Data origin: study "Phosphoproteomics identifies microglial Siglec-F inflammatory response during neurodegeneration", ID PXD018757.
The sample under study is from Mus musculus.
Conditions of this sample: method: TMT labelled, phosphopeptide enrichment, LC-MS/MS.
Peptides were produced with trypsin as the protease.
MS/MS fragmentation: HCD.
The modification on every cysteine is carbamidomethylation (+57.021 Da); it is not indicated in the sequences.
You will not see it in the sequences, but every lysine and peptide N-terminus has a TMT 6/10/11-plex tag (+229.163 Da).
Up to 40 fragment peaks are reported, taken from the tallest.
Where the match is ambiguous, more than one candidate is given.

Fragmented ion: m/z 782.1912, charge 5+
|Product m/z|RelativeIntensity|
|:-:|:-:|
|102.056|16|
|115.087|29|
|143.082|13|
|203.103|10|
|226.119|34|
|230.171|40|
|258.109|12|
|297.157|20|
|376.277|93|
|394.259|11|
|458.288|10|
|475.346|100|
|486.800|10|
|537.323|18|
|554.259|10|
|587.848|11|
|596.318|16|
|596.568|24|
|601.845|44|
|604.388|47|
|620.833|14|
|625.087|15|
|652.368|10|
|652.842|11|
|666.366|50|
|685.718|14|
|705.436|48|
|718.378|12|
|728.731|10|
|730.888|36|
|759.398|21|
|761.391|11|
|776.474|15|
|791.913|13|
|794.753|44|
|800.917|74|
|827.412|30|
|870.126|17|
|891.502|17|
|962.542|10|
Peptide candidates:
1) KAEGAGTEEEGT(ph)PKES(ph)EPQAAADATEVK | 99%
Precursor mass error: +5.1 ppm; Bond coverage: 17 of 27; Protein match: Brain acid soluble protein 1 (Basp1, Q91XV3); Position in protein: 25-52; Species: Mus musculus; Measured neutral mass: 3905.920 Da
Identified fragments:
102.056 → imm(E)
115.087 → internal AA-CO
143.082 → internal AA
226.119 → internal PQ
230.171 → cleaved tag
258.109 → internal AEG
297.157 → internal PQA
376.277 → y(1)
394.259 → b(3)++
458.288 → b(5)++
475.346 → y(2)
486.800 → b(6)++
537.323 → b(7)++
554.259 → internal PQAAAD
601.845 → b(8)++
604.388 → y(3)
666.366 → b(9)++
705.436 → y(4)
718.378 → b(14)+++
730.888 → b(10)++
759.398 → b(11)++
761.391 → b(15)+++
776.474 → y(5)
800.917 → b(12)-H3PO4++
891.502 → y(6)
962.542 → y(7)